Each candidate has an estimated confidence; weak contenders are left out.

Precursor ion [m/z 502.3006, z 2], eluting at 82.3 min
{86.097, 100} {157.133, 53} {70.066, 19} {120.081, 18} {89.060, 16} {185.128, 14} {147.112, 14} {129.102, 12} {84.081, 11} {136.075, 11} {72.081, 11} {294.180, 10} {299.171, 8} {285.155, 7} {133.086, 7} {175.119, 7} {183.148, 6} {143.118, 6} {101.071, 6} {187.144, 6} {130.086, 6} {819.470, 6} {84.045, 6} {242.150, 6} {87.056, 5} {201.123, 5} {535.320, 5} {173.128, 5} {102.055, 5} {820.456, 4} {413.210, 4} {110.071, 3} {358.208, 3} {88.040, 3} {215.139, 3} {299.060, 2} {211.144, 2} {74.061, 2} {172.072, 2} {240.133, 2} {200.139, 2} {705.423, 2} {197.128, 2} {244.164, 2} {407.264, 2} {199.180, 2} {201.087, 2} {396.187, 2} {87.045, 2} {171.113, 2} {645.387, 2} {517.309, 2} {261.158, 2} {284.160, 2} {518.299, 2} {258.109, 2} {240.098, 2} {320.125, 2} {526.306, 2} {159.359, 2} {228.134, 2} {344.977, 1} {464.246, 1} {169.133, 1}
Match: ALNGIQIFK
Confidence in the match: 99%
PTMs: none
Chemical formula: C47H78N12O12
Error: +0.4 ppm
Bonds covered: 6 of 8
Neutral mass: 1002.587 Da
Peak annotations: y1 147.112, y2 294.180, y3 407.264, y4 535.320, y6 705.423, y7 819.470, b2 185.128, b3 299.171, y1-H2O 129.102, y1-NH3 130.086, y4-H2O 517.309, y4-NH3 518.299, a2 157.133, internal GI-CO 143.118, internal GI 171.113, internal NG 172.072, internal LN-CO 200.139, internal LN 228.134, internal IQ 242.150, internal IF 261.158, internal LNG 285.155, internal NGIQ 413.210, immonium Q-NH3 84.045, immonium K-NH3 84.081, immonium L/I 86.097, immonium N 87.056, immonium Q 101.071, immonium F 120.081

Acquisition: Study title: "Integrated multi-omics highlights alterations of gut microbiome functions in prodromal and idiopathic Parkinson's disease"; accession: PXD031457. Conditions of this sample: organism: human gut metagenome; material: feces. Proteins were digested with trypsin. The instrument in this experiment was Q Exactive HF.